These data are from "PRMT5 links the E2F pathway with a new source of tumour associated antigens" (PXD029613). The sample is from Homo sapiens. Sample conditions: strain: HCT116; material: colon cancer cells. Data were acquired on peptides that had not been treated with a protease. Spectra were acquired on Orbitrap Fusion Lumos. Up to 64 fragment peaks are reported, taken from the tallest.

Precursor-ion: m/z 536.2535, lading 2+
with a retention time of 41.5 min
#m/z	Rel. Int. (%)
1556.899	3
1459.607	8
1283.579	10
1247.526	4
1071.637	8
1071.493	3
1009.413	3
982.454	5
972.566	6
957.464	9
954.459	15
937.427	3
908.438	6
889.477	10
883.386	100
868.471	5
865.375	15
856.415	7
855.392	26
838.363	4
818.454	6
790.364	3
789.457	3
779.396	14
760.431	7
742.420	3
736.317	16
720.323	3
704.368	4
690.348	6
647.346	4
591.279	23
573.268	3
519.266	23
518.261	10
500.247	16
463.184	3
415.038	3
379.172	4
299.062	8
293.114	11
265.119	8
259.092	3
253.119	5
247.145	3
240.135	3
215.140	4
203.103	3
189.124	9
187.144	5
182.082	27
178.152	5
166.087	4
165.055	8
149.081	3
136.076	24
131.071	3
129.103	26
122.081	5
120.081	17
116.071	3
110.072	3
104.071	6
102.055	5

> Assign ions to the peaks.
189.12 y2
779.40 y7
908.44 y8
293.11 b2
736.32 b6
883.39 b7
982.45 b8
865.38 b7-18
265.12 a2
855.39 a7
954.46 a8
463.18 EGEF internal
102.06 immonium E
120.08 immonium F
136.08 immonium Y

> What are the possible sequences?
{"YEKEGEFVA": 0.99}